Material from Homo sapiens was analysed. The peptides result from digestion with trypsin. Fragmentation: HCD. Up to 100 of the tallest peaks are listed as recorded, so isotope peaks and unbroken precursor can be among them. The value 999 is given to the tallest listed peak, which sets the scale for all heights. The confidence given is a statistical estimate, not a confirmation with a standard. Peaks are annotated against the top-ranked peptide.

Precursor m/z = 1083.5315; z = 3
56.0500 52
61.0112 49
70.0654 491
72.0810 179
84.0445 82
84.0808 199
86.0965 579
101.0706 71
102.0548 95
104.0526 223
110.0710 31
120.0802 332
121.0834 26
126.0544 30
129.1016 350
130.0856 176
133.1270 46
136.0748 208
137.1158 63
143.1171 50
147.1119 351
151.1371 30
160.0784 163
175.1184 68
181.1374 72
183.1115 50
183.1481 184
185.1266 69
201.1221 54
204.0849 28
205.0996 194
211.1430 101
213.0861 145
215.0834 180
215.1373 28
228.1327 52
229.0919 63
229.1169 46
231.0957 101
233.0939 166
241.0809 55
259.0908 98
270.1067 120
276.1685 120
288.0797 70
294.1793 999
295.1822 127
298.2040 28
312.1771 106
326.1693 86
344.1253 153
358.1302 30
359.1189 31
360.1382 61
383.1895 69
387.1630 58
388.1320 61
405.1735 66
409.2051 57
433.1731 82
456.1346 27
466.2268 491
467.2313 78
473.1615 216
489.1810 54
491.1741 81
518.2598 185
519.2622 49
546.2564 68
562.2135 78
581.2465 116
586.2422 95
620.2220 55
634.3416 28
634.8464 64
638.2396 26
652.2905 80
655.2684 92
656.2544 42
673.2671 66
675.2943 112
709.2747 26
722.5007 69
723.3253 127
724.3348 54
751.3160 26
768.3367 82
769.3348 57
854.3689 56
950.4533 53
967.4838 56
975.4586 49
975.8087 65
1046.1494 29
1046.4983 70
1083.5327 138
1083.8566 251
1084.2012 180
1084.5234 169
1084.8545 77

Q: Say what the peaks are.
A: 147.1119 y(1) +K, 294.1793 y(2) +F, 409.2051 y(3) +D, 466.2268 y(4) +G, 652.2905 y(6) +AD, 723.3253 y(7) +A, 854.3689 y(8) +M, 211.1430 b(2) +LP, 326.1693 b(3) +D, 383.1895 b(4) +G, 546.2564 b(5) +Y, 675.2943 b(6) +E, 950.4533 b(8) +FK, 967.4838 b(16)²⁺, 129.1016 y(1)-H2O, 130.0856 y(1)-NH3, 276.1685 y(2)-H2O, 183.1481 a(2), 518.2598 a(5), 185.1266 int. AI, 213.0861 int. PD, 228.1327 int. LN, 270.1067 int. PDG, 288.0797 int. DGD, 359.1189 int. ADGD, 562.2135 int. PDGYE, 709.2747 int. PDGYEF, 70.0654 imm(P), 84.0445 imm(E-H2O), 84.0808 imm(K-NH3), 86.0965 imm(L/I), 102.0548 imm(E), 104.0526 imm(M), 120.0802 imm(F), 136.0748 imm(Y), 121.0834 imm(F) iso1, 295.1822 y(2) iso1, 467.2313 y(4) iso1, 519.2622 a(5) iso1, 724.3348 y(7) iso1

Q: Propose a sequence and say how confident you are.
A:
- LPDGYEFKFPNRLNLEAINYMAADGDFK (confident)

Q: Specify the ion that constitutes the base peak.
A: The peak at m/z 294.1793 belongs to y(2), i.e. the last 2 residues (FK), charge 1+.

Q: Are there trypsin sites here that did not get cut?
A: The enzyme failed to cut after K8 and R12, giving a count of 2.